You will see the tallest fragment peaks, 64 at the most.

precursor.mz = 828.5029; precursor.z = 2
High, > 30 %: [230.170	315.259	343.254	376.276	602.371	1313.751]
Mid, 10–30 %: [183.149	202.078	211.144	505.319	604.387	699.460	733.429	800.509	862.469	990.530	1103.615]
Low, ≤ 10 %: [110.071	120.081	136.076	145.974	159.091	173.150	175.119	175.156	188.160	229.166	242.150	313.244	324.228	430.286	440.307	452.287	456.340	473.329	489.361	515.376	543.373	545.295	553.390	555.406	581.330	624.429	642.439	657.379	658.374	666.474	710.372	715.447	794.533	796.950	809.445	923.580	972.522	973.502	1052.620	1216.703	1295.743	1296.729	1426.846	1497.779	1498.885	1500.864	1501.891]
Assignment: [TMT6plex]-IPIIQEEVEK[TMT6plex]
Match confidence: very high
Competing matches: none found
Calculated mass: 1654.9911 Da
Error: +0.1 ppm
Bonds covered: 9 of 9
Neutral mass: 1654.991 Da
Residues the ladder does not order: none
Fragment matches: 183.149 is internal-PI-CO, 211.144 is internal-PI, 230.170 is intact tag, 242.150 is internal-IQ, 315.259 is a1, 324.228 is internal-PII, 343.254 is b1, 376.276 is y1, 440.307 is b2, 452.287 is internal-PIIQ, 505.319 is y2, 553.390 is b3, 581.330 is internal-PIIQE, 604.387 is y3, 657.379 is y9²⁺, 666.474 is b4, 710.372 is internal-PIIQEE, 733.429 is y4, 794.533 is b5, 862.469 is y5, 923.580 is b6, 972.522 is y6-H2O, 973.502 is y6-NH3, 990.530 is y6, 1052.620 is b7, 1103.615 is y7, 1216.703 is y8, 1295.743 is y9-H2O, 1296.729 is y9-NH3, 1313.751 is y9

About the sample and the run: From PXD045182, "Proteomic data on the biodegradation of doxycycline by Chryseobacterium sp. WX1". Derived from Chryseobacterium sp. P567. Conditions of this sample: strain: WX1; material: cells; time: 24 h; medium: doxycycline degradation medium. Cleavage enzyme: trypsin. The instrument was Orbitrap Exploris 480, and the fragmentation method was HCD.